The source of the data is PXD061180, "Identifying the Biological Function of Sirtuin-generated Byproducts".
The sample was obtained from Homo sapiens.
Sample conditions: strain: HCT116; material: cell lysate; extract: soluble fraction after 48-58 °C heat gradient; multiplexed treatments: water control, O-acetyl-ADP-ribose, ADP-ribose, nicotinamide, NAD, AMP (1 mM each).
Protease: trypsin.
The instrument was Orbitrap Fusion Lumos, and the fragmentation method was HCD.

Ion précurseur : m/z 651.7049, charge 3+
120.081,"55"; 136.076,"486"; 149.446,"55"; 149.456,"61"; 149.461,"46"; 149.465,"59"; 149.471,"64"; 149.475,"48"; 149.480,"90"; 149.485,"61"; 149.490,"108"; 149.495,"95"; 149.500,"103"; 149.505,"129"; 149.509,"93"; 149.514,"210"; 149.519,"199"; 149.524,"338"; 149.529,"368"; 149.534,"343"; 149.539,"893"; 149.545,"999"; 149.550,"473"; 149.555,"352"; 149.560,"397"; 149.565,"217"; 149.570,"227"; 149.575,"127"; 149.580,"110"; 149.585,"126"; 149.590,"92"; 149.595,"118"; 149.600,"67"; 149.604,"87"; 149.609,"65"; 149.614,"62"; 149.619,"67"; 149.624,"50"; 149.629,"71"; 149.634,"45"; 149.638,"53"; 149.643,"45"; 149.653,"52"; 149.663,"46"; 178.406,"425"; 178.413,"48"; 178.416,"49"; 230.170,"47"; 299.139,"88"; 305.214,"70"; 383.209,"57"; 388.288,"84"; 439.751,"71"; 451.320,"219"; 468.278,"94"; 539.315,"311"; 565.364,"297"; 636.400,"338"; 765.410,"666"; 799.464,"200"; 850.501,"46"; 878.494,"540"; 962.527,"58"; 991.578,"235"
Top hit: [+304.2071]-YAPELLYYANK[+304.2071]
Assignment confidence: 99%
Mods: a TMTpro tag on the N-terminus and a TMTpro tag on K11
Theoretical neutral mass: 1952.0904 Da
Observed mass: 1952.093 Da
Cleavage: one end was not made by the enzyme
Annotated peaks: immonium Y (136.076), cleaved tag (305.214), y1 (451.320), b1 (468.278), b2 (539.315), y2 (565.364), y3 (636.400), b4 (765.410), y4 (799.464), a5 (850.501), b5 (878.494), y5 (962.527), b6 (991.578)